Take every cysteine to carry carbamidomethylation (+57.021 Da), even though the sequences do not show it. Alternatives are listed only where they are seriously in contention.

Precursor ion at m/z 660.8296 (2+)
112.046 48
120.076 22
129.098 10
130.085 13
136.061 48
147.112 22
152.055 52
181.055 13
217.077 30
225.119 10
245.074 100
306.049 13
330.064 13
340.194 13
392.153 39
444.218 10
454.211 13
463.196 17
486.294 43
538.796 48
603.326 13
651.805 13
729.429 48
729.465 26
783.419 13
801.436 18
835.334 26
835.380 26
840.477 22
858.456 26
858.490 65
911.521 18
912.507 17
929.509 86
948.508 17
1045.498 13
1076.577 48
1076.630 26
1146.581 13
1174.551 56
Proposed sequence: DEFAESRPLEK (very high, 99%)
Modifications: none; Calculated mass: 1319.6357 Da; Error: +6.7 ppm; Bond coverage: 7 of 10; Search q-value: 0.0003; Species: Escherichia coli; Order not shown by the fragments: D1-E2, S6-R7, P8-L9
What each peak is:
- b2, 245.074
- y8, 929.509
- b10, 1174.551
- y9++, 538.796
- y6, 729.429
- y9, 1076.577
- y4, 486.294
- b3, 392.153
- y7, 858.456
- y1, 147.112
- y1-NH3, 130.085
- b9, 1045.498

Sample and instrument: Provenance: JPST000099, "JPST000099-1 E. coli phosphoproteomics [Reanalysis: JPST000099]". Sample organism: Escherichia coli. Sample conditions: extract: phosphopeptide enrichment. Cleaved with trypsin. The peptides were measured on TripleTOF 5600.